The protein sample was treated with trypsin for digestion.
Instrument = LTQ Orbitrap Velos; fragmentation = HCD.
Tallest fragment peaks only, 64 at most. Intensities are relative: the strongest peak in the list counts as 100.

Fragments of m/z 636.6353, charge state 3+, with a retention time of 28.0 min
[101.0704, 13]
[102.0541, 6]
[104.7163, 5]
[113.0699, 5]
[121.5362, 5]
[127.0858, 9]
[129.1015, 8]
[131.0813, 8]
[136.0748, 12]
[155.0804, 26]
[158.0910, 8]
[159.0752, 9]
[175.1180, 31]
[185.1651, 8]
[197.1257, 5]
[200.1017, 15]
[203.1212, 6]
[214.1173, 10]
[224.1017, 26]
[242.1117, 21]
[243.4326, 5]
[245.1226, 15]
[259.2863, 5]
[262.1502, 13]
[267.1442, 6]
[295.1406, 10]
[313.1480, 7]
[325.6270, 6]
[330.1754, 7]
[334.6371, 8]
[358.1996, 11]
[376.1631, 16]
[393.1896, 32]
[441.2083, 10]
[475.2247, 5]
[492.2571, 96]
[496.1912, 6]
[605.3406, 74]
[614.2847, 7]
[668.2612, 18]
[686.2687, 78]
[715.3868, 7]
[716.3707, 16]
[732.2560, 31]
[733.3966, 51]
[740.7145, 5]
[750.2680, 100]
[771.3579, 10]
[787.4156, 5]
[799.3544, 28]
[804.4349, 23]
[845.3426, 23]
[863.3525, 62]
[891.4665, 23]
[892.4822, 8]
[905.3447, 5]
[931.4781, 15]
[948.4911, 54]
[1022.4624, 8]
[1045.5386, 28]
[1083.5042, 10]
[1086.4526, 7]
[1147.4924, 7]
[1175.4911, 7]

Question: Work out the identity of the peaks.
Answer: 101.0704: imm Q; 102.0541: a1; 127.0858: int PG-28; 131.0813: int SA-28; 155.0804: int PG; 158.0910: y1-17; 159.0752: int SA; 175.1180: y1; 200.1017: int AQ; 224.1017: int PGS-18; 242.1117: int PGS; 245.1226: y2-17; 262.1502: y2; 313.1480: int PGSA; 358.1996: y6-18(2+); 376.1631: y3-17; 393.1896: y3; 441.2083: int PGSAQ; 492.2571: y4; 605.3406: y5; 686.2687: b6-64; 715.3868: y6-18; 716.3707: y6-17; 732.2560: b6-18; 733.3966: y6; 750.2680: b6; 787.4156: y7-17; 799.3544: b7-64; 804.4349: y7; 845.3426: b7-18; 863.3525: b7; 891.4665: y8; 948.4911: y9; 1045.5386: y10; 1086.4526: b10-18; 1147.4924: a11; 1175.4911: b11

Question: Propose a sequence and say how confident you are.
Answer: ESM[Oxidation]RDDLPGSAQIVMSR (confidence 0.99)

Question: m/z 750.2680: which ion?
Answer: Peak m/z 750.2680 -> b6: the first 6 residues (ESMRDD), charge 1+.